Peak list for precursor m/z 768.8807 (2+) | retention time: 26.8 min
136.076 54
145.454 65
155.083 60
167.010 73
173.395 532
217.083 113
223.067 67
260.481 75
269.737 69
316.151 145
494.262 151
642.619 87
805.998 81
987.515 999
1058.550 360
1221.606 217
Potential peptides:
#1 TDVYAPNSTDVINK	90%
Theoretical neutral mass: 1535.7468 Da; Precursor error: +0.1 ppm; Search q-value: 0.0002; Organism: Ferrimicrobium acidiphilum; Neutral mass: 1535.747 Da; Peptide ends: one end was not made by the enzyme
Peak identities:
mz,ion
136.076,immonium Y
217.083,b2
316.151,b3
494.262,y9 2+
987.515,y9
1058.550,y10
1221.606,y11

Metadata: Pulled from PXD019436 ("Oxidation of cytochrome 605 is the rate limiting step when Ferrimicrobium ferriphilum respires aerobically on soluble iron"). Sample source (organism): Ferrimicrobium acidiphilum DSM 19497. Digestion of the proteins employed trypsin. MS/MS on Orbitrap Fusion, fragmentation by HCD.